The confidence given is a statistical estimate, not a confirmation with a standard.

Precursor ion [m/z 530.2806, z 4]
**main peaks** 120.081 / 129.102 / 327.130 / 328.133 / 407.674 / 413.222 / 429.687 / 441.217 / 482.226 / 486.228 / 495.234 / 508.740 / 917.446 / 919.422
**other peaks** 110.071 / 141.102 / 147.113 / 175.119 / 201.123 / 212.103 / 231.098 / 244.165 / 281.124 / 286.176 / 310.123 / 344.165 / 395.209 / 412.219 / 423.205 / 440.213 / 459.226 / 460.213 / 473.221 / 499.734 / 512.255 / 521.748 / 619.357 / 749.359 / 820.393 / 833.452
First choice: HAKEDPLLTPVPASENPFR, tentative
Observed mass: 2117.093 Da
Peak identities:
  110.071 immonium H
  120.081 immonium F
  175.119 y1
  459.226 y8²⁺
  749.359 y6
  820.393 y7
  917.446 y8

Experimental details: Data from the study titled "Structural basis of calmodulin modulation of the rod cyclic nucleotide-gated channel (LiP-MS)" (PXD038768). Derived from Bos taurus. The protein sample was treated with trypsin for digestion. Mass spectrometer Orbitrap Exploris 480, fragmentation HCD.